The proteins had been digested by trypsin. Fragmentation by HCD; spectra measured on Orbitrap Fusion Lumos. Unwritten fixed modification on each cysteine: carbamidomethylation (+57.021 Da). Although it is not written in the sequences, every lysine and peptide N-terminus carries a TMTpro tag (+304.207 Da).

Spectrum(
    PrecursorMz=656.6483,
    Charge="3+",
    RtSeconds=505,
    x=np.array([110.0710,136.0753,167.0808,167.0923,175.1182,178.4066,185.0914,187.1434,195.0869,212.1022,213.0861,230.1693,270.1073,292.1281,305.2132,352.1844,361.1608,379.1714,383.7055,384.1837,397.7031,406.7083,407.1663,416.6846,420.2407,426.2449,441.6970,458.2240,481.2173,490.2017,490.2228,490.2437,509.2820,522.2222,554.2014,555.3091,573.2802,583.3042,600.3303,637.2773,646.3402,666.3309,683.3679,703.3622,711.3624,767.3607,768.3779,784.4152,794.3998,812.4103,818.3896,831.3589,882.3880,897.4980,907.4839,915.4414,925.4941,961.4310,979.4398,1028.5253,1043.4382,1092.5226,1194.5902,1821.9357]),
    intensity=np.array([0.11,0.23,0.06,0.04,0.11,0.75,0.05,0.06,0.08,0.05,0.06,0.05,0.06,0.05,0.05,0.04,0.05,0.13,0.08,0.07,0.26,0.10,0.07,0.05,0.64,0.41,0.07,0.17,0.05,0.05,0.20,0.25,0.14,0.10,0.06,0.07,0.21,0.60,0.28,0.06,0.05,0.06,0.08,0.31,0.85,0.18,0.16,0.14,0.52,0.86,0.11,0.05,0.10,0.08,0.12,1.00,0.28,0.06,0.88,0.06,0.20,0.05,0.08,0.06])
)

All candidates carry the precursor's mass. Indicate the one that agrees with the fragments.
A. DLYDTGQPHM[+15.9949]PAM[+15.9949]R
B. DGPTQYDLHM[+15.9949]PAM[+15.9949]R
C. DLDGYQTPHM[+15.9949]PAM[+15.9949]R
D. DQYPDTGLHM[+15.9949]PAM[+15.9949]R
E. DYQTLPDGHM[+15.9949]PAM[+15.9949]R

Answer: E, DYQTLPDGHM[+15.9949]PAM[+15.9949]R.

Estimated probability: 0.99
Fragment ions:
110.07,immonium H
136.08,immonium Y
167.09,int. GH-CO
175.12,y1
185.09,int. PD-CO
195.09,int. GH
213.09,int. PD
270.11,int. PDG
292.13,int. YQ
305.21,intact tag
407.17,int. PDGH
420.24,b1
426.24,y4-CH4SO
490.22,y9-CH4SO^2
490.24,y4
522.22,y9^2
554.20,int. PDGHM[+15.9949]
555.31,a2
573.28,y5-CH4SO
583.30,b2
637.28,y5
666.33,b9^2
683.37,a3
711.36,b3
767.36,y7-CH4SO
784.42,a4
794.40,b4-H2O
812.41,b4
831.36,y7
882.39,y8-CH4SO
897.50,a5
907.48,b5-H2O
925.49,b5
979.44,y9-CH4SO
1043.44,y9
1092.52,y10-CH4SO
1194.59,b8